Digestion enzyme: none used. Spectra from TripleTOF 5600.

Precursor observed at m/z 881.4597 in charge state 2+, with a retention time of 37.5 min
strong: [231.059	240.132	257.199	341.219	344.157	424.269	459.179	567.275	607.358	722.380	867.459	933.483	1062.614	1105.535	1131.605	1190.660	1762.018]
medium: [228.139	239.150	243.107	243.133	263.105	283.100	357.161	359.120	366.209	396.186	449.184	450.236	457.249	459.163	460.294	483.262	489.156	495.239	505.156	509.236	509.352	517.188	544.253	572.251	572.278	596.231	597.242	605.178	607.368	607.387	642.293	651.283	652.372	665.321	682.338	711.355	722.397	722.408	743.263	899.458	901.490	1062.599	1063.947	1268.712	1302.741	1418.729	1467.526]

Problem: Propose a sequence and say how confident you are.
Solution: DDLDLQNLIDFGQKK (0.99)

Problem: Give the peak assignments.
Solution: b2 at 231.059 | y2-H2O at 257.199 | internal NLI at 341.219 | b3 at 344.157 | b4 at 459.179 | y4 at 460.294 | b5 at 572.251 | y5 at 607.358 | y11(2+) at 652.372 | y6 at 722.380 | y9 at 1062.599 | y10 at 1190.660 | y12 at 1418.729

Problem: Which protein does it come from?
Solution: Tetraspanin-33 (TSPAN33, Q86UF1), residues 139 to 153.

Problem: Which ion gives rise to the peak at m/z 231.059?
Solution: m/z 231.059: b2, the first 2 residues (DD), charge 1+.

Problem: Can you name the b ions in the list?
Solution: b2, b3, b4 and b5.